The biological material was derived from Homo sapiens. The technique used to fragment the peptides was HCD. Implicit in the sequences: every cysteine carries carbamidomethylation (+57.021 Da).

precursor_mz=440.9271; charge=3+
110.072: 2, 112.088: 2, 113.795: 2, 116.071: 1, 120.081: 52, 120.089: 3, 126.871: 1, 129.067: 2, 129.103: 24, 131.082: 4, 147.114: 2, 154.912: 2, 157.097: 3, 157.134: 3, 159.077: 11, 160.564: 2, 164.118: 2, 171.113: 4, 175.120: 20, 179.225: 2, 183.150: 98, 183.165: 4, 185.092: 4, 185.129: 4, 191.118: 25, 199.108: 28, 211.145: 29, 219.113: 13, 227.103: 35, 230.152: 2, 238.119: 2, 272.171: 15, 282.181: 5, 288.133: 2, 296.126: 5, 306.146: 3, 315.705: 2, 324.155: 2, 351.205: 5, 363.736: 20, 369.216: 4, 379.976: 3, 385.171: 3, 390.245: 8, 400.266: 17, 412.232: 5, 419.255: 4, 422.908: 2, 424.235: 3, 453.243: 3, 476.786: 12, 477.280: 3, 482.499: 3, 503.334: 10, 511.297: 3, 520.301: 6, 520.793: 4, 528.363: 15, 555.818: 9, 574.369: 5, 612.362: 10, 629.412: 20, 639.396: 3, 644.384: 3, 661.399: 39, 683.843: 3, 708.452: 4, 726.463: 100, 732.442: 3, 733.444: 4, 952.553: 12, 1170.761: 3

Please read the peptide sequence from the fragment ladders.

The precursor, m/z 440.9271 with charge state 3+, has neutral mass 1319.759 Da.

y ions: C-terminus first, starting mass water plus a proton (19.018):
y1 175.120: +156.102 = R
y2 272.171: +97.051 = P
y3 400.266: +128.095 = K
y4 528.363: +128.097 = K
y5 629.412: +101.049 = T
y6 726.463: +97.051 = P
y8 952.553: +226.090 = a gap that may be E + P (this step gives no order)
MH+ - last y ion: 368.21 = a gap, not read here

b-ion series, N-terminus onward, starting at 1.007 (a proton):
b2 211.145: +210.138 = a gap that may be L/I + P (this step gives no order)
b3 282.181: +71.036 = A
b4 369.216: +87.035 = S

Putting the steps together: <gap 210.138>AS<gap 226.090>PTKKPR. This is not a full sequence.

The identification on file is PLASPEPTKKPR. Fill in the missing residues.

210.138 Da is PL, whose residues add up to 210.137.
226.090 Da is PE, whose residues add up to 226.095.
Its calculated mass is 1319.756 Da, and the precursor gives 1319.759.

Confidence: 99%
Peak annotations:
m/z 112.088: immonium R-NH3
m/z 131.082: int(AS-CO)
m/z 157.097: int(SP-CO)
m/z 157.134: int(LA-CO)
m/z 159.077: int(AS)
m/z 171.113: int(PT-CO)
m/z 175.120: y1
m/z 183.150: a2
m/z 185.092: int(SP)
m/z 185.129: int(LA)
m/z 199.108: int(PT)
m/z 211.145: b2
m/z 227.103: int(PE)
m/z 230.152: int(TK)
m/z 272.171: y2
m/z 282.181: b3
m/z 306.146: int(PEP-H2O)
m/z 324.155: int(PEP)
m/z 351.205: b4-H2O
m/z 363.736: y6(2+)
m/z 369.216: b4
m/z 385.171: int(ASPE)
m/z 400.266: y3
m/z 419.255: y7-H2O(2+)
m/z 476.786: y8(2+)
m/z 511.297: y9-H2O(2+)
m/z 520.301: y9(2+)
m/z 528.363: y4
m/z 555.818: y10(2+)
m/z 612.362: y11(2+)
m/z 629.412: y5
m/z 708.452: y6-H2O
m/z 726.463: y6
m/z 952.553: y8